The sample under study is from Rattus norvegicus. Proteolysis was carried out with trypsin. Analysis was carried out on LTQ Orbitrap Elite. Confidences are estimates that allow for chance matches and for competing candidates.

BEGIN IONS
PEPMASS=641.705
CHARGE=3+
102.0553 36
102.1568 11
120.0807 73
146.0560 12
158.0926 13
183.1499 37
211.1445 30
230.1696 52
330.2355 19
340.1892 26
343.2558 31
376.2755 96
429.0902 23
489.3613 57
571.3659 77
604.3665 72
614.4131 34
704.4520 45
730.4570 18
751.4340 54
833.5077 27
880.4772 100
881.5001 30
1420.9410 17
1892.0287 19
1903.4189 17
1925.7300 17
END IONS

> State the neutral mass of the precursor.
First m/z − 1.00728, then × 3: 1922.093 Da.

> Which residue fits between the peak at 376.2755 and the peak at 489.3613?
The observed gap, 113.0858, agrees with the residue mass of leucine or isoleucine (L/I), 113.0841.

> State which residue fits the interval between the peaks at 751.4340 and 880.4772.
The interval measures 129.0432 and matches glutamate (E), residue mass 129.0426.

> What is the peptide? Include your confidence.
[TMT6plex]-IFNFEPLESQIK[TMT6plex], 99%

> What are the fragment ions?
y1 (376.2755) | y2 (489.3613) | y4 (704.4520) | b1 (343.2558) | b3 (604.3665) | b4 (751.4340) | b5 (880.4772) | PL-CO internal (183.1499) | PL internal (211.1445) | EPL internal (340.1892) | imm(E) (102.0553) | imm(F) (120.0807) | whole tag (230.1696)

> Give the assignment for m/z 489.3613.
m/z 489.3613: y2, the last 2 residues (IK), charge 1+.

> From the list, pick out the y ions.
y1, y2 and y4.

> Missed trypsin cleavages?
None present.

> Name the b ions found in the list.
b1, b3, b4 and b5.